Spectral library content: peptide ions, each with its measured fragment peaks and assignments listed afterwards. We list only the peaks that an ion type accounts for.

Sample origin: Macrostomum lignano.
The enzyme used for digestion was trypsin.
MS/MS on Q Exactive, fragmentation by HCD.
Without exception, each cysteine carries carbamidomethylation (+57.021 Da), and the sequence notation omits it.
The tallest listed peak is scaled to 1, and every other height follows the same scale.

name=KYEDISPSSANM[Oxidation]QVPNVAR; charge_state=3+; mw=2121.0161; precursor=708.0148
#	Product m/z	Abund	annotation
1	101.072	0.08	imm(Q)
2	102.055	0.04	imm(E)
3	136.076	0.08	imm(Y)
4	175.119	0.21	y1
5	246.156	0.08	y2
6	278.664	0.12	y5(2+)
7	311.171	0.06	VPN internal
8	345.224	0.03	y3
9	390.144	0.03	NM[Oxidation]Q internal
10	408.139	0.04	YED internal
11	421.209	0.03	b3
12	459.266	0.05	y4
13	536.238	0.04	b4
14	539.293	0.05	y5-17
15	556.321	1.00	y5
16	649.320	0.09	b5
17	655.390	0.21	y6
18	670.296	0.03	b12(2+)
19	718.339	0.03	b6-18
20	736.352	0.11	b6
21	783.449	0.15	y7
22	866.484	0.04	y8-64
23	1078.505	0.04	b10
END
Match confidence: 0.99

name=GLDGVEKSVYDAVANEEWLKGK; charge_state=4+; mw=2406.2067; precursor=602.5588
#	Product m/z	Abund	annotation
1	102.055	0.06	imm(E)
2	129.102	0.38	y1-18
3	136.076	0.32	imm(Y)
4	143.118	1.00	a2
5	147.113	0.02	y1
6	159.077	0.04	DA-28 internal
7	159.092	0.12	imm(W)
8	171.113	0.25	b2
9	186.087	0.03	AN internal
10	186.124	0.04	y2-18
11	187.071	0.04	DA internal
12	187.107	0.03	y2-17
13	201.123	0.04	LD-28 internal
14	204.135	0.18	y2
15	229.118	0.03	LD internal
16	242.186	0.03	LK internal
17	244.093	0.05	NE internal
18	251.102	0.03	YD-28 internal
19	258.145	0.04	a3
20	272.124	0.04	DGV internal
21	279.097	0.11	YD internal
22	286.139	0.09	b3
23	314.218	0.03	y3-18
24	315.129	0.02	ANE internal
25	332.229	0.14	y3
26	350.135	0.07	YDA internal
27	373.135	0.04	NEE internal
28	444.171	0.02	ANEE internal
29	445.314	0.06	y4
30	502.262	0.02	y8(2+)
31	537.782	0.06	y9(2+)
32	559.213	0.03	NEEW internal
33	587.315	0.03	y10(2+)
34	622.833	0.03	y11(2+)
35	631.393	0.06	y5
36	760.438	0.06	y6
37	768.385	0.04	b8-18
38	786.401	0.05	b8
39	889.480	0.05	y7
40	1003.520	0.09	y8
41	1057.536	0.04	y9-17
42	1074.559	0.11	y9
END
Match confidence: 0.99

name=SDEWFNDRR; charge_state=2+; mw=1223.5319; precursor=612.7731
#	Product m/z	Abund	annotation
1	102.056	0.24	imm(E)
2	112.087	0.17	imm(R-17)
3	120.081	0.28	imm(F)
4	159.092	0.66	imm(W)
5	175.072	0.16	a2
6	175.119	0.77	y1
7	203.067	0.47	b2
8	288.135	0.09	EW-28 internal
9	313.209	0.20	y2-18
10	314.193	0.16	y2-17
11	316.130	0.10	EW internal
12	331.220	0.66	y2
13	332.109	0.44	b3
14	354.184	0.08	y5(2+)
15	447.223	0.55	y6(2+)
16	502.739	0.19	y7-18(2+)
17	511.744	1.00	y7(2+)
18	518.188	0.14	b4
19	543.263	0.22	y4-17
20	604.262	0.14	prec-17(2+)
21	690.333	0.40	y5-17
22	876.411	0.19	y6-17
END
Match confidence: 0.99